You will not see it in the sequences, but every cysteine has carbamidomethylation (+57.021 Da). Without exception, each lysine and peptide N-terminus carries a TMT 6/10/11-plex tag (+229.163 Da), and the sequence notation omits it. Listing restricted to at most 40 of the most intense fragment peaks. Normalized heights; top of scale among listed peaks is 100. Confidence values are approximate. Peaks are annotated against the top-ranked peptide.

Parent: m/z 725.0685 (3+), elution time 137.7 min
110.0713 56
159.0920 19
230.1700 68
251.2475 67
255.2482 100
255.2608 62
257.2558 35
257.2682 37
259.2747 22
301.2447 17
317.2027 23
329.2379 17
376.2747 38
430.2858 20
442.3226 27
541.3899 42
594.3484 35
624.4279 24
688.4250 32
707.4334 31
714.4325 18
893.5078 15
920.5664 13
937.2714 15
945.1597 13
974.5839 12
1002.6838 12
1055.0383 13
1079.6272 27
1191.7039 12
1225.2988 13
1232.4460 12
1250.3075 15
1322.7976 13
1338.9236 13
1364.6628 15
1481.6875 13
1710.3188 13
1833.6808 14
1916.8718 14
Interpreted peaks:
mz,ion
376.2747,y1
594.3484,y3
707.4334,y4
893.5078,y5
329.2379,b1
442.3226,b2
541.3899,b3
688.4250,b4
624.4279,b4-64
1079.6272,b9-64
301.2447,a1
110.0713,immonium H
159.0920,immonium W
230.1700,cleaved tag
Best match: VLVM(ox)PVDGSHWLSMK (high)
Modified residues: oxidation on M4 | Calculated monoisotopic mass: 2172.1841 Da | Mass error: -0.2 ppm | Matched intensity: 42% | Neutral mass: 2172.184 Da | Residues the ladder does not order: P5-H10, S13-M14

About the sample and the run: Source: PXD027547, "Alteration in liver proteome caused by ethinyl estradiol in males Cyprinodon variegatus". organism=Cyprinodon variegatus. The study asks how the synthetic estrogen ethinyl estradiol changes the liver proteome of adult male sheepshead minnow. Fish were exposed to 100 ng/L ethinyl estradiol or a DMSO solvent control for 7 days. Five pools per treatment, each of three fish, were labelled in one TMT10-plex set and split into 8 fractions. Recorded for this sample: run type: fraction series; material: liver; sex: male; TMT mix: 5 ethinyl estradiol 100 ng/L pools and 5 solvent control (DMSO) pools; time: 7 days exposure. Cleavage enzyme: trypsin. Instrument of acquisition: LTQ Orbitrap Elite.